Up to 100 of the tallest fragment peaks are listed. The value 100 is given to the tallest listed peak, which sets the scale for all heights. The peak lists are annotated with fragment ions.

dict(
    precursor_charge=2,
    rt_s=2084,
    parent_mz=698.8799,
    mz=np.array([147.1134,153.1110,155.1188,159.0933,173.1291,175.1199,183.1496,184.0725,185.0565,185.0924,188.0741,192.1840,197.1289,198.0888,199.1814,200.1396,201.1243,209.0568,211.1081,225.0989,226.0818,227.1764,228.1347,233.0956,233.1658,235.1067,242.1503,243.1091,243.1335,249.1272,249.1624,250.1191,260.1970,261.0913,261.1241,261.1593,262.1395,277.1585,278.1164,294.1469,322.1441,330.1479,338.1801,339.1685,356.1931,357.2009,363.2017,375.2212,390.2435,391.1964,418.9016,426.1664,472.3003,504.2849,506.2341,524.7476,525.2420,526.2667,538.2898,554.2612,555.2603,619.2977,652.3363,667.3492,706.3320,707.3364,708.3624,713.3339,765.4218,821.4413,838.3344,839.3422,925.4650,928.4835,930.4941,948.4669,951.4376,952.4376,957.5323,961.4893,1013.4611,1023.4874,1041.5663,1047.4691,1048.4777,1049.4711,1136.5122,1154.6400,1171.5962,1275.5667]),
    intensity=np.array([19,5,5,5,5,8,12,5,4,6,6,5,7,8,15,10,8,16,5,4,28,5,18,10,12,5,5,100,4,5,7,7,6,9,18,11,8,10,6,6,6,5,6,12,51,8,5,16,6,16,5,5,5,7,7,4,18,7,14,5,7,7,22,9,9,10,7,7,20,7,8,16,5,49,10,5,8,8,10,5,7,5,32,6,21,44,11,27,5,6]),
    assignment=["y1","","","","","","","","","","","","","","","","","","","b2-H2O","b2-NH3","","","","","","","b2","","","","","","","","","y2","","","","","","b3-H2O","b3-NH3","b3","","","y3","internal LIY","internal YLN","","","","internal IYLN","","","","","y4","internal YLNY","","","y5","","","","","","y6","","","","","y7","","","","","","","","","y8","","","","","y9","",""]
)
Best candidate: NQLIYLNYLDK
Certainty: 0.99
Theoretical neutral mass: 1395.7398 Da
Precursor mass error: +3.9 ppm
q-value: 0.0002
Observed mass: 1395.745 Da
Order taken from the database: N1-Q2

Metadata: Sample details: organism: Plasmodium falciparum; strain: NF54; extract: streptavidin pull-down of biotinylated proteins; method: nanoLC-MS/MS Orbitrap Exploris 480 DDA positive mode. Peptides were produced with trypsin as the protease. Tandem mass spectra were obtained by HCD.